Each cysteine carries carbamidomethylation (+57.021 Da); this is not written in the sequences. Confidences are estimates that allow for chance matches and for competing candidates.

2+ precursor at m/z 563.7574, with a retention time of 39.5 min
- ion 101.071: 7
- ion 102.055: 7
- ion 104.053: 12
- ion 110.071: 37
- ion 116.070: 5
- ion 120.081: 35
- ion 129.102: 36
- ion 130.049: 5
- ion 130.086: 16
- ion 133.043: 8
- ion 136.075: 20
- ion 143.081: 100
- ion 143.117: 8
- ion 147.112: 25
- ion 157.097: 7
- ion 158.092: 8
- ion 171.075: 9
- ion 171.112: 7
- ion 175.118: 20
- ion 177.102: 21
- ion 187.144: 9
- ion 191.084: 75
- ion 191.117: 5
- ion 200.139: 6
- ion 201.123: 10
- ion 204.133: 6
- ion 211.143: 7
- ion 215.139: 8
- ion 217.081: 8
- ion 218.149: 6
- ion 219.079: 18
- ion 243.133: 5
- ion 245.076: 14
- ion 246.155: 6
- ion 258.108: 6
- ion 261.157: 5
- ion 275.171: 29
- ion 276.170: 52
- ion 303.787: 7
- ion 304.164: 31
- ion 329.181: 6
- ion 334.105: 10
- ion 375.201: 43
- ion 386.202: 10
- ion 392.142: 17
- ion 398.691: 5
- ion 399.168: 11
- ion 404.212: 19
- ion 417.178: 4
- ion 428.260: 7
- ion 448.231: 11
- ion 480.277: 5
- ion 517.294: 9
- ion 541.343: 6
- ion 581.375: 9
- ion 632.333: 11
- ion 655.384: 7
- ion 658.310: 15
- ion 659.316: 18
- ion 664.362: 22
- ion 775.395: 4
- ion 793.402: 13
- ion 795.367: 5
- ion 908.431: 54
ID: SMDEFIEGAK
Confidence: very strong
Modified residues: none | Formula: C48H75N11O18S | Error: -0.9 ppm | Backbone bonds with an ion: 8 of 9 | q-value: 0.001 | Protein match: Neurocalcin homolog isoform X1 (LOC116305731, A0A6P8IWQ5) | Protein positions: 165-174 | Precursor neutral mass: 1125.500 Da
Explained peaks: a2 (191.084) | y8 (908.431) | y1-18 (129.102) | imm. F (120.081) | y3 (275.171) | y1 (147.112) | y6 (664.362) | y4 (404.212) | b2 (219.079) | internal DEF (392.142) | y1-17 (130.086) | y7 (793.402) | imm. M (104.053) | b3 (334.105) | y2-17 (201.123) | y4-18 (386.202) | y5 (517.294) | imm. E (102.055) | y2 (218.149) | y2-18 (200.139) | internal EGA (258.108) | y7-18 (775.395)

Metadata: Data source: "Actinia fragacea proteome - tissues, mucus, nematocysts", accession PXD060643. Taxonomy: Actinia fragacea. Sample conditions: extract: SDT buffer protein extract, trypsin digest. Proteolysis: trypsin. Note that the data were acquired on Q Exactive HF with HCD fragmentation.